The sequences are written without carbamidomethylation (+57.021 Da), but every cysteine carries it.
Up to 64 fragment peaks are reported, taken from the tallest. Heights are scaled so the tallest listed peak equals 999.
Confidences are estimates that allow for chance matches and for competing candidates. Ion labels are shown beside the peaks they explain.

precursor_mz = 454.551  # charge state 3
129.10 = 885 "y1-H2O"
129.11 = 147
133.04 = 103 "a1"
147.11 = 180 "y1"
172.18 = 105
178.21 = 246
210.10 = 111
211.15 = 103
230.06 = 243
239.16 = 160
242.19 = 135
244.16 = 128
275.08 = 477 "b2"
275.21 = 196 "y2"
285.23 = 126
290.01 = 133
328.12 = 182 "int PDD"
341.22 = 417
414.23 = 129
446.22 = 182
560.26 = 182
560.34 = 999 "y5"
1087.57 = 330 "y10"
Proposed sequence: CNPDDTVGDLKK
Posterior probability: 0.90
Mods: only the fixed ones
Molecular formula: C55H92N16O22S
Calculated monoisotopic mass: 1360.6293 Da
Matched intensity: 57%
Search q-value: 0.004
Source protein: Ubiquitin-like protein 5 (LOC118262442, A0A2H1VA72)
Residues: 18-29
Taxon: Spodoptera frugiperda
Observed mass: 1360.631 Da
Stretches of unproven order: C1-N2, P3-V7, G8-L10

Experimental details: Species listed for the study: Spodoptera frugiperda and Trichoplusia ni. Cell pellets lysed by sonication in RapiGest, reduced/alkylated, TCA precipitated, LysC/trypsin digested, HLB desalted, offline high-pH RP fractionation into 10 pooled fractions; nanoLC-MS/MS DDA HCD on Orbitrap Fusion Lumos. Sample details: strain: High Five; material: cells; extract: tryptic peptides, high pH reversed-phase prefractionated; method: MaxQuant Andromeda peak list, HCD FTMS. The proteins were cleaved with trypsin. Fragment m/z values are singly charged equivalents where a charge could be assigned, and as recorded otherwise.